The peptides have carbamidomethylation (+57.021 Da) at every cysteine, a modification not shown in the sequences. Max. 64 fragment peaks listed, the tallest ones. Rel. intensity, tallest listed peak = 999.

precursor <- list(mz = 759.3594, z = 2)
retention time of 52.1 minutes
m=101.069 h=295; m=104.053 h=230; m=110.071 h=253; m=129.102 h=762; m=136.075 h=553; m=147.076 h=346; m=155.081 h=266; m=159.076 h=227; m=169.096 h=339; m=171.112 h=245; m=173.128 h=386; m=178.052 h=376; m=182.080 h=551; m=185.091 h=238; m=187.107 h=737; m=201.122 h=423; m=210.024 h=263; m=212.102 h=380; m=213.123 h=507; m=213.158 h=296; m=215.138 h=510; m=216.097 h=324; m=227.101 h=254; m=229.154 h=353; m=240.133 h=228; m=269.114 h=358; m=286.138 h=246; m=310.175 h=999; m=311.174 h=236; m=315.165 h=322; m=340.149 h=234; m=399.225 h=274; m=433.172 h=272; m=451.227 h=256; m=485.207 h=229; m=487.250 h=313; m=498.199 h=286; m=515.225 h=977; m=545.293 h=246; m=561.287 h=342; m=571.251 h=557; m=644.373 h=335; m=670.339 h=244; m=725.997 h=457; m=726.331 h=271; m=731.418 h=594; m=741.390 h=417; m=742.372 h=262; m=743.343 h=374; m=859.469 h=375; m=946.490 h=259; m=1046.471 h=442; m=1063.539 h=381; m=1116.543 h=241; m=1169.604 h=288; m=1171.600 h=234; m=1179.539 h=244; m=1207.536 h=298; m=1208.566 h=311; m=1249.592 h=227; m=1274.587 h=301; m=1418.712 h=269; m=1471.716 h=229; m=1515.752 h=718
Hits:
1. SLSRSISQSSTDSY, probability 99%
Mods: none; Calculated monoisotopic mass: 1516.7005 Da; Precursor error: +2.4 ppm; Explained intensity: 18%; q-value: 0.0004; Observed mass: 1516.704 Da; Stretches of unproven order: S1-L2, S3-I6, S10-D12
Annotation: 182.080 y1 | 269.114 y2 | 201.122 b2 | 644.373 b6 | 731.418 b7 | 859.469 b8 | 946.490 b9 | 1249.592 b12 | 1116.543 b11-18 | 173.128 a2 | 136.075 immonium Y

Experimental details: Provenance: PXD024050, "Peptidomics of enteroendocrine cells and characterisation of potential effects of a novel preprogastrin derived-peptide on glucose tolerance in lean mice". Species: Mus musculus. The peptides went into the measurement without being digested by a protease. Source instrument: Q Exactive.